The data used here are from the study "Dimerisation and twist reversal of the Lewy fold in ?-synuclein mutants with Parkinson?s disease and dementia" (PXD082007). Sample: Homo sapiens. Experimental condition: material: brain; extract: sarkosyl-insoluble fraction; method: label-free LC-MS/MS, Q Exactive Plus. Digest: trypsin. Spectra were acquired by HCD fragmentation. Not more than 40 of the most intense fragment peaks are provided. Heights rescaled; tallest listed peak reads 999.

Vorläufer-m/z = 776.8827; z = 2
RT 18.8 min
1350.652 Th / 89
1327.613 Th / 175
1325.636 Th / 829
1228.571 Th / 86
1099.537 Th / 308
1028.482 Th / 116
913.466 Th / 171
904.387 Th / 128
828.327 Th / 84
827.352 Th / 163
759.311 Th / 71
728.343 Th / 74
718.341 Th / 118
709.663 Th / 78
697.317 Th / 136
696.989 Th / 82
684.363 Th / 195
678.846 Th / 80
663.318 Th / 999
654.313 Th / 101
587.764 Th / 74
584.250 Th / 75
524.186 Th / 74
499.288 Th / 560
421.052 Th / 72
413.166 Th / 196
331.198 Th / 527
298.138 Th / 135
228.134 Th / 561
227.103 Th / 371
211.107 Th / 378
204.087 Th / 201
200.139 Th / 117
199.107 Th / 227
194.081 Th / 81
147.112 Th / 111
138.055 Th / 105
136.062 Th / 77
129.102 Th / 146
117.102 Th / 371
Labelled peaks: 129.10 = y1-H2O | 147.11 = y1 | 199.11 = internal-PE-CO | 200.14 = a2 | 211.11 = b2-NH3 | 227.10 = internal-PE | 228.13 = b2 | 298.14 = internal-PEA | 331.20 = y3 | 413.17 = internal-PEAD | 499.29 = y5 | 654.31 = y13-H2O++ | 663.32 = y13++ | 684.36 = y7 | 718.34 = y14-H2O++ | 913.47 = y9 | 1028.48 = y10 | 1099.54 = y11 | 1228.57 = y12 | 1325.64 = y13
Top hit: VQPEADTQGQPAPSK
Match confidence: 0.99
PTMs: none; Theoretical neutral mass: 1551.7529 Da; Precursor mass error: -1.3 ppm; Explained intensity: 73%; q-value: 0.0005; Protein match: Protein bassoon (BSN, Q9UPA5); Location: 367-381; Species: Homo sapiens; Stretches of unproven order: V1-Q2, T7-Q8, G9-Q10, P11-A12, P13-S14